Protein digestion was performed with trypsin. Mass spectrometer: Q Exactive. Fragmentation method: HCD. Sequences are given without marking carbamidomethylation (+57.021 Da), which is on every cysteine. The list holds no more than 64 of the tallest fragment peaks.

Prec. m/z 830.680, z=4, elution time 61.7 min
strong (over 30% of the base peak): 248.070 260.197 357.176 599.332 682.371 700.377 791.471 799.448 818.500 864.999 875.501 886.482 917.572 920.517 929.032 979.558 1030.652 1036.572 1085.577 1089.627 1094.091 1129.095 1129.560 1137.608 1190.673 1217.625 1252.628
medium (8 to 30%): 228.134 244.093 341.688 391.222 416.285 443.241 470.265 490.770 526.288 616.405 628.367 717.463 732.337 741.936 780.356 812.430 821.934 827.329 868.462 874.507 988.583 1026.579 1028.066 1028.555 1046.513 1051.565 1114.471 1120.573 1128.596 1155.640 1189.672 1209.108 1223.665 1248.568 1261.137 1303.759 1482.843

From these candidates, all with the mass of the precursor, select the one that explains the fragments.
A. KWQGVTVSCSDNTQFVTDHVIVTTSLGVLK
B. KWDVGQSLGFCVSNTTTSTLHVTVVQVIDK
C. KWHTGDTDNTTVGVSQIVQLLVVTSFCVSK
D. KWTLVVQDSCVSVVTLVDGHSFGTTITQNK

A fits best. Series b and y, matched ions: 26 for A, 0 for B, 0 for C and 0 for D.

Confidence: 0.99
Assigned peaks: 260.197 -> y2; 416.285 -> y4; 616.405 -> y6; 717.463 -> y7; 818.500 -> y8; 917.572 -> y9; 1030.652 -> y10; 1482.843 -> y14; 741.936 -> y14^2; 791.471 -> y15^2; 864.999 -> y16^2; 929.032 -> y17^2; 979.558 -> y18^2; 1036.572 -> y19^2; 1094.091 -> y20^2; 1137.608 -> y21^2; 1217.625 -> y22^2; 1261.137 -> y23^2; 443.241 -> b3; 599.332 -> b5; 700.377 -> b6; 799.448 -> b7; 886.482 -> b8; 1046.513 -> b9; 1248.568 -> b11; 732.337 -> b13^2; 920.517 -> y17-17^2; 1028.066 -> y19-17^2; 1085.577 -> y20-17^2; 1128.596 -> y21-18^2; 1129.095 -> y21-17^2; 1209.108 -> y22-17^2; 1252.628 -> y23-17^2; 682.371 -> b6-18; 341.688 -> b6-18^2; 391.222 -> b7-18^2; 868.462 -> b8-18; 248.070 -> SC internal